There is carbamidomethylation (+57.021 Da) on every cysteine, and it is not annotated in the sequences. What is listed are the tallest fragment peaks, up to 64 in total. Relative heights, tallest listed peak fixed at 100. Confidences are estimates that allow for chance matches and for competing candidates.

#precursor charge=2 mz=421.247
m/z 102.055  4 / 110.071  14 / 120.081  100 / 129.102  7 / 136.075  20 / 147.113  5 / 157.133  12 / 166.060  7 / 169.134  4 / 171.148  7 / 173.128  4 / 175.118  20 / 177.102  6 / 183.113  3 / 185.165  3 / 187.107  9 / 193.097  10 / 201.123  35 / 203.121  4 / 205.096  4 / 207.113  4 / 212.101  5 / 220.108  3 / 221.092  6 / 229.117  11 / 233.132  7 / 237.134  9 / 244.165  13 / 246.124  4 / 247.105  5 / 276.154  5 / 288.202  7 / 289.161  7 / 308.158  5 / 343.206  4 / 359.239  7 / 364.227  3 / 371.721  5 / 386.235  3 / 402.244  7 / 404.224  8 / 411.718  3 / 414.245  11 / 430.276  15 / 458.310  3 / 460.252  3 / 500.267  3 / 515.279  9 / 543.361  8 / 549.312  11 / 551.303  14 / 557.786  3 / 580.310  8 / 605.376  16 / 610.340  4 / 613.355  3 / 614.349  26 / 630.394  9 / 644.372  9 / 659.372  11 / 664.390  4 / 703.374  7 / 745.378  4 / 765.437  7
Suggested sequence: NPSLAALR
How sure: 90%
Modifications: none
Elemental formula: C36H64N12O11
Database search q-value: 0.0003
Observed mass: 840.479 Da
Order taken from the database: none
Labelled peaks: {"175.118": "y1", "430.276": "y4", "630.394": "y6", "543.361": "y5", "359.239": "y3", "288.202": "y2", "212.101": "b2", "364.227": "y7++"}
Another precursor seems to contribute: FGYETLHAAPR, 3+, precursor 421.22. Ions: b2 205.096, y3 343.206, y4 414.245, y5 551.303, y6 664.390, y7 765.437

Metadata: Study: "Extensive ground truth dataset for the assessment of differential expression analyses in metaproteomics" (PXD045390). The protease here was trypsin. MS instrument: Orbitrap Exploris 480 | fragmentation: HCD.